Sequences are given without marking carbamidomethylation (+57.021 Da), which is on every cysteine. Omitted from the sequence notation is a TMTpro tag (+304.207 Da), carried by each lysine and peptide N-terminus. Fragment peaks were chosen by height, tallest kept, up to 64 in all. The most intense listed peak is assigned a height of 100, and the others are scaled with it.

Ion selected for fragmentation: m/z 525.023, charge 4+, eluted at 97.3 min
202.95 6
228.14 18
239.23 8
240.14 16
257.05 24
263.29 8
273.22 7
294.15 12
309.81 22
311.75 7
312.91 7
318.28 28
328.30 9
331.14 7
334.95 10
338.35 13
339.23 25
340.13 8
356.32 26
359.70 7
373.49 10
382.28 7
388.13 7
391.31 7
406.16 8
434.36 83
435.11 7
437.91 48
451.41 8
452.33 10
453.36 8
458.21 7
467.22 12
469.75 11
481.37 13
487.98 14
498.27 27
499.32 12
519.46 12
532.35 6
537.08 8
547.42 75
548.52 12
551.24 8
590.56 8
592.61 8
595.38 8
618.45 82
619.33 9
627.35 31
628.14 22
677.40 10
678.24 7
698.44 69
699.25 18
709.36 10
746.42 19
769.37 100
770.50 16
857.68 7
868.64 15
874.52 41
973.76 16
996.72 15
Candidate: ELAQQVQQVAAEYCR (0.99)
Bonds covered: 10 of 14; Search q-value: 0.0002; Protein's organism: Homo sapiens; Observed mass: 2096.063 Da
Assigned peaks: 434.36: b1; 437.91: b5^2; 498.27: y3; 499.32: y3 iso1; 519.46: a2; 547.42: b2; 548.52: b2 iso1; 590.56: a3; 618.45: b3; 619.33: b3 iso1; 627.35: y4; 698.44: y5; 699.25: y5 iso1; 746.42: b4; 769.37: y6; 770.50: y6 iso1; 874.52: b5; 973.76: b6

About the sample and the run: The sample was sourced from Homo sapiens. Proteins were proteolysed with trypsin. The measurements used Orbitrap Eclipse as the mass spectrometer and HCD for fragmentation. Fragments were measured at unit resolution, so match them within 0.5 m/z.